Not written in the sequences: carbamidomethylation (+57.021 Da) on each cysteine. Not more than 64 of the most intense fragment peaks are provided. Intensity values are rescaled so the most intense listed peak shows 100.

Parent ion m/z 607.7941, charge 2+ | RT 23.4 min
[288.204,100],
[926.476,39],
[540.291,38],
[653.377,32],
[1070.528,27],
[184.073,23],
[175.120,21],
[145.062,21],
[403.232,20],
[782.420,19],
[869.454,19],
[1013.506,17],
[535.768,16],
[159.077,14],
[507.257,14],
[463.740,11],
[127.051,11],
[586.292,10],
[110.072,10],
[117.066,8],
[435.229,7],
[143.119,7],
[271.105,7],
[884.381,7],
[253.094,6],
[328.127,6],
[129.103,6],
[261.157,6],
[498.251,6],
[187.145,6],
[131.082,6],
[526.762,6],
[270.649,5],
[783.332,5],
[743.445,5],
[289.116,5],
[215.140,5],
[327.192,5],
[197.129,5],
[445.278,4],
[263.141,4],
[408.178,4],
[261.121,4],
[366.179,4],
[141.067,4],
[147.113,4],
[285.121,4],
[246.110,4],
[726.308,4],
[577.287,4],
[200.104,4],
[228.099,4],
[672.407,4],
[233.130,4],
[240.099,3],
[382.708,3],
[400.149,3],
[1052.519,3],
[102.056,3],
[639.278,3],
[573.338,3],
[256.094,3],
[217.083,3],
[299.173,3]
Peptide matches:
1) [+43.0058]-TGSGSELHDLR | 99%
Explained intensity: 75% | Bonds covered: 10 of 10 | Protein: Dimethylglycine dehydrogenase, mitochondrial (DMGDH, Q9UI17) | Protein positions: 595-605 | Taxon: Homo sapiens | Neutral mass: 1213.574 Da
Ions assigned:
[288.204,100] (y2),
[926.476,39] (y8),
[540.291,38] (y4),
[653.377,32] (y5),
[1070.528,27] (y10),
[184.073,23] (b2-H2O),
[175.120,21] (y1),
[145.062,21] (b1),
[403.232,20] (y3),
[782.420,19] (y6),
[869.454,19] (y7),
[1013.506,17] (y9),
[535.768,16] (y10²⁺),
[159.077,14] (n/a),
[507.257,14] (y9²⁺),
[463.740,11] (y8²⁺),
[127.051,11] (n/a),
[586.292,10] (n/a),
[110.072,10] (Imm-H),
[117.066,8] (a1),
[435.229,7] (y7²⁺),
[143.119,7] (n/a),
[271.105,7] (b3-H2O),
[884.381,7] (n/a),
[253.094,6] (int. HD),
[328.127,6] (b4-H2O),
[129.103,6] (n/a),
[261.157,6] (n/a),
[498.251,6] (y9-H2O²⁺),
[187.145,6] (n/a),
[131.082,6] (n/a),
[526.762,6] (y10-H2O²⁺),
[270.649,5] (n/a),
[783.332,5] (n/a),
[743.445,5] (n/a),
[289.116,5] (b3),
[215.140,5] (n/a),
[327.192,5] (y5²⁺),
[197.129,5] (n/a),
[445.278,4] (n/a),
[263.141,4] (n/a),
[408.178,4] (n/a),
[261.121,4] (a3),
[366.179,4] (int. LHD),
[141.067,4] (n/a),
[147.113,4] (n/a),
[285.121,4] (n/a),
[246.110,4] (n/a),
[726.308,4] (n/a),
[577.287,4] (n/a),
[200.104,4] (n/a),
[228.099,4] (n/a),
[672.407,4] (n/a),
[233.130,4] (n/a),
[240.099,3] (n/a),
[382.708,3] (y6-H2O²⁺),
[400.149,3] (n/a),
[1052.519,3] (y10-H2O),
[102.056,3] (Imm-E),
[639.278,3] (n/a),
[573.338,3] (n/a),
[256.094,3] (n/a),
[217.083,3] (int. SE),
[299.173,3] (n/a)

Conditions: Sample origin: Homo sapiens. Fragmentation: HCD.